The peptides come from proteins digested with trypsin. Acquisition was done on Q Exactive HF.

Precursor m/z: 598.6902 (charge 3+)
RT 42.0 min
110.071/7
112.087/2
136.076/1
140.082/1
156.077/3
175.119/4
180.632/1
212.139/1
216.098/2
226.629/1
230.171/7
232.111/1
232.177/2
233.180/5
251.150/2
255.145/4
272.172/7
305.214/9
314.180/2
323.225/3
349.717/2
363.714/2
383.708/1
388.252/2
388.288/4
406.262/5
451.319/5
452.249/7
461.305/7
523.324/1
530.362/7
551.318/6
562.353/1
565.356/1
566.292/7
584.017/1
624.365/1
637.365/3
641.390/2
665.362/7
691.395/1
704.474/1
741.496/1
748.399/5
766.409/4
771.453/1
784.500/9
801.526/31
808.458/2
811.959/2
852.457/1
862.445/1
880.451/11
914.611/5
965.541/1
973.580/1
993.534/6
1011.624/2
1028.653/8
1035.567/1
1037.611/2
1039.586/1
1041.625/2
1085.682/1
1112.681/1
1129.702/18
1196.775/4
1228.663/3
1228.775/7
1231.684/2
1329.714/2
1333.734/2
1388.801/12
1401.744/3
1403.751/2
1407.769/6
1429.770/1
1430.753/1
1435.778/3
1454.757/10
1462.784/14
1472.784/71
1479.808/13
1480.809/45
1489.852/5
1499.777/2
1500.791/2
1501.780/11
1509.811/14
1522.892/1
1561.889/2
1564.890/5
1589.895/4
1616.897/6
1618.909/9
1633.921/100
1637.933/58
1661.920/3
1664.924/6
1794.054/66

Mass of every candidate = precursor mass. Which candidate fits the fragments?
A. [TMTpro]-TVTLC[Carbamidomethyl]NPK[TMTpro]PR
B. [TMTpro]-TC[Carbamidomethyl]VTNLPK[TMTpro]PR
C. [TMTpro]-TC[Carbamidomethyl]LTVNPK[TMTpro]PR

Candidate B.

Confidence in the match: firm
Interpreted peaks: R-NH3 immonium 112.087; y1 175.119; y2-NH3 255.145; y2 272.172; whole tag 305.214; b1 406.262; y7^2 565.356; b2 566.292; a3 637.365; b3 665.362; y3 704.474; b4-H2O 748.399; b4 766.409; y4-NH3 784.500; y4 801.526; a5 852.457; b5-H2O 862.445; b5 880.451; y5 914.611; a6 965.541; b6 993.534; y6-NH3 1011.624; y6 1028.653; y7-NH3 1112.681; y7 1129.702; y8 1228.775; y9 1388.801; b8 1522.892; parent 1794.054